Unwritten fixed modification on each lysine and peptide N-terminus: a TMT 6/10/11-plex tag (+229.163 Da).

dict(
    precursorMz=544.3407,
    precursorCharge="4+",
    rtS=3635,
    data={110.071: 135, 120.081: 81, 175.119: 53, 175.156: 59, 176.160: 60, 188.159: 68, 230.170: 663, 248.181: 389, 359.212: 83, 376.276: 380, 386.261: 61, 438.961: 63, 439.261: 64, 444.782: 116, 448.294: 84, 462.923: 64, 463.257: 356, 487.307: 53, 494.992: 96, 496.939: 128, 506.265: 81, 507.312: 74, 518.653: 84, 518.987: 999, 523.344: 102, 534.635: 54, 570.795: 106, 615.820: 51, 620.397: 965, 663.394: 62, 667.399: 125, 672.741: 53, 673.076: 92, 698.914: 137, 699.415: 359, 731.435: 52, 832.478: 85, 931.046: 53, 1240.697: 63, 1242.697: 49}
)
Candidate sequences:
1. ETAKPKPDPFK (0.99)
PTMs: only the fixed ones; Elemental formula: C90[13C]16H172N18[15N]4O25; Monoisotopic mass: 2173.3282 Da; Mass error: +2.5 ppm; Intensity explained: 55%; Cleavages seen: 6 of 10; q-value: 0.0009; From protein: A-kinase anchor protein 8 (AKAP8, O43823); Protein's organism: Homo sapiens; Measured neutral mass: 2173.334 Da
Identified fragments:
| m/z | ion |
|---|---|
| 120.08 | imm. F |
| 230.17 | whole tag |
| 359.21 | b1 |
| 376.28 | y1 |
| 444.78 | b4^2 |
| 448.29 | b6^3 |
| 518.99 | b8^3 |
| 523.34 | y2 |
| 620.40 | y3 |
| 667.40 | int PKPD |
| 832.48 | y5 |

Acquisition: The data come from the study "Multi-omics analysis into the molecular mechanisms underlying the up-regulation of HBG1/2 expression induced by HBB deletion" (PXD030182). Sample origin: Homo sapiens. The sample: strain: HUDEP2; material: cells; mixed conditions: wild type and HBB knockout. The peptides result from digestion with trypsin. Spectra were acquired by HCD fragmentation; the instrument was LTQ Orbitrap.